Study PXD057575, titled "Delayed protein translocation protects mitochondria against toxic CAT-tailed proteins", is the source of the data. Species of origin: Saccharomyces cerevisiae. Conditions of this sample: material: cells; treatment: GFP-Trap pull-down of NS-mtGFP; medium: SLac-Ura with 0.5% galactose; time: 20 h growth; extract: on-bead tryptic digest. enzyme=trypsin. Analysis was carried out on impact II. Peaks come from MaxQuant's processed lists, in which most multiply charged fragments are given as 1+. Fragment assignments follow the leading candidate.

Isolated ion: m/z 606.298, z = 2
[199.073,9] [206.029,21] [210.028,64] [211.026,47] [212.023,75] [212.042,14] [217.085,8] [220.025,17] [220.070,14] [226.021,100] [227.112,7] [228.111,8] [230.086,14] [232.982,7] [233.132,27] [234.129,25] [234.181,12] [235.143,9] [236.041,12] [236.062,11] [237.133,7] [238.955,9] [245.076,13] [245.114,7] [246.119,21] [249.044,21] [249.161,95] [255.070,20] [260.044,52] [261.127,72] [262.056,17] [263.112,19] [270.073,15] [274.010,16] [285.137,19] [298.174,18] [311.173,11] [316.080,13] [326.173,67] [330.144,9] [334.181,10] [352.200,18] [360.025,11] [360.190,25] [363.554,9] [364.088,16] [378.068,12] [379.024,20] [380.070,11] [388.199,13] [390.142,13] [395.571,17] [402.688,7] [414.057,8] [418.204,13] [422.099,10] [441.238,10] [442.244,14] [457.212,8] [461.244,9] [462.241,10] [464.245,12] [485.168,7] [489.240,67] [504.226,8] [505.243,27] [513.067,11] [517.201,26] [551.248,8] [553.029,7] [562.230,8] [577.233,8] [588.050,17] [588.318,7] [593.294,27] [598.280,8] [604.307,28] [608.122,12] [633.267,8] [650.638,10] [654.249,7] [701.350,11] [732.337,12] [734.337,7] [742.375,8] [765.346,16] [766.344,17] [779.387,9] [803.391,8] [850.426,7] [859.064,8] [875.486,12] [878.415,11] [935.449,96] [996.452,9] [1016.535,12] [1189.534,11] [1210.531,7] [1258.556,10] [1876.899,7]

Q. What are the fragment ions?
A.
* 249.161 = a2
* 334.181 = b3
* 360.190 = y3-NH3
* 464.245 = y4
* 593.294 = y5
* 765.346 = y7
* 878.415 = y8
* 935.449 = y9

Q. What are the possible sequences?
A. YIGLGDESTTR
Probability: 99%

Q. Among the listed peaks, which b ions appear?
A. b3.

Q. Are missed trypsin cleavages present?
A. Missed cleavages: none.

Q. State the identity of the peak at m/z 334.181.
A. For m/z 334.181, the assignment is b3: the first 3 residues (YIG), charge 1+.